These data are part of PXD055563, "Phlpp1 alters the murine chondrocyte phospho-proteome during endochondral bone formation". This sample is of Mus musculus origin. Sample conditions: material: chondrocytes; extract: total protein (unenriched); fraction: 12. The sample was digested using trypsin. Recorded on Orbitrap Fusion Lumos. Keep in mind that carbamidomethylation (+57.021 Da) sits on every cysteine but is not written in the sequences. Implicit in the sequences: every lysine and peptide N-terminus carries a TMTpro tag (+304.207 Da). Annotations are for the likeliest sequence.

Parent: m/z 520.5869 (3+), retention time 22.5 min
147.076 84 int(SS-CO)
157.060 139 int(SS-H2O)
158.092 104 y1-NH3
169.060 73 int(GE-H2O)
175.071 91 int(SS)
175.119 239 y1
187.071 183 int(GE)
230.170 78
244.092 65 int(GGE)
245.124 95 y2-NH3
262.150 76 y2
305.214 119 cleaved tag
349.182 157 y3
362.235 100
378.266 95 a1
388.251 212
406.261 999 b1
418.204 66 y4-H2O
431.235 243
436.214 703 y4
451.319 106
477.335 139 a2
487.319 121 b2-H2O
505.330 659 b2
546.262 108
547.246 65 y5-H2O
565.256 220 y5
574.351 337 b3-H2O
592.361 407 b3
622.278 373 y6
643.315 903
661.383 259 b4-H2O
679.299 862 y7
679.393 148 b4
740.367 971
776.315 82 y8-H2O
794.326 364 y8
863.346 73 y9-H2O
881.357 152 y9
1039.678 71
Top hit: TVSSSN(deam)GGESSSR, probability 0.99
Modified residues: deamidation on N6
Share of listed intensity explained: 73%
Backbone bonds with an ion: 12 of 12
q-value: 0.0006
Protein: PEST proteolytic signal-containing nuclear protein (Pcnp, Q6P8I4)
Protein positions: 35-47
Neutral mass: 1558.739 Da